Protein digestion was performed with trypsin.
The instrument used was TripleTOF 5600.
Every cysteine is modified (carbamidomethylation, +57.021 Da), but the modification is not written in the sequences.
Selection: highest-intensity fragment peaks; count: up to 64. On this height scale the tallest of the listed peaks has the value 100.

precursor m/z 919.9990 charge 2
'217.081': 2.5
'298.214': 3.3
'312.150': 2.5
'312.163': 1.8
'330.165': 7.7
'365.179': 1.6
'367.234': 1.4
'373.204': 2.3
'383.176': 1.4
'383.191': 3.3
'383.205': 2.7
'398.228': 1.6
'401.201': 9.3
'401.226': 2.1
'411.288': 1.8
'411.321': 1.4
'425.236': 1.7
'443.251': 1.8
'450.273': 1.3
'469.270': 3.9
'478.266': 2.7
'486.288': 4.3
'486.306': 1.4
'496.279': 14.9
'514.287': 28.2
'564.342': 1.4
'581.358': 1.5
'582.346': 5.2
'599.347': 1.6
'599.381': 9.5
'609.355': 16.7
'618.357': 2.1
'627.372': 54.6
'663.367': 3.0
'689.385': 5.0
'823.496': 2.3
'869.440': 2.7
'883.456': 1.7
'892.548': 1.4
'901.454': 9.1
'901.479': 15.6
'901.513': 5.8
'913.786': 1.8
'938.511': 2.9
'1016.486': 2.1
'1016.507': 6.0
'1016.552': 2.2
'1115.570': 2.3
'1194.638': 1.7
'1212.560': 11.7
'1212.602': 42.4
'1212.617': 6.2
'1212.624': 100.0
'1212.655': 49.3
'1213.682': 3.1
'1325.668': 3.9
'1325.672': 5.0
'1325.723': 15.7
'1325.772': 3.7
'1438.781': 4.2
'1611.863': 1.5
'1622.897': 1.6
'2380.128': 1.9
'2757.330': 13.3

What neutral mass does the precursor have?
1837.983 Da, from (m/z − 1.00728) × 2.

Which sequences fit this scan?
SELALLPVDPDASAATLR, very high, 99%

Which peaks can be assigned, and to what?
  618.357 y(6)
  689.385 y(7)
  901.479 y(9)
  1016.507 y(10)
  1115.570 y(11)
  1212.624 y(12)
  1325.723 y(13)
  663.367 y(13)(2+)
  1438.781 y(14)
  1622.897 y(16)
  217.081 b(2)
  330.165 b(3)
  401.201 b(4)
  514.287 b(5)
  627.372 b(6)
  823.496 b(8)
  938.511 b(9)
  883.456 y(9)-H2O
  312.150 b(3)-H2O
  383.191 b(4)-H2O
  496.279 b(5)-H2O
  609.355 b(6)-H2O
  298.214 internal LAL

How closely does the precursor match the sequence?
Error +2.7 ppm vs. calculated m/z 919.9965.

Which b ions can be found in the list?
b2, b3, b4, b5, b6, b8 and b9.

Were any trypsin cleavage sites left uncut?
Missed sites: 0.

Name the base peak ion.
At m/z 1212.624: y(12), corresponding to the last 12 residues (PVDPDASAATLR), charge 1+.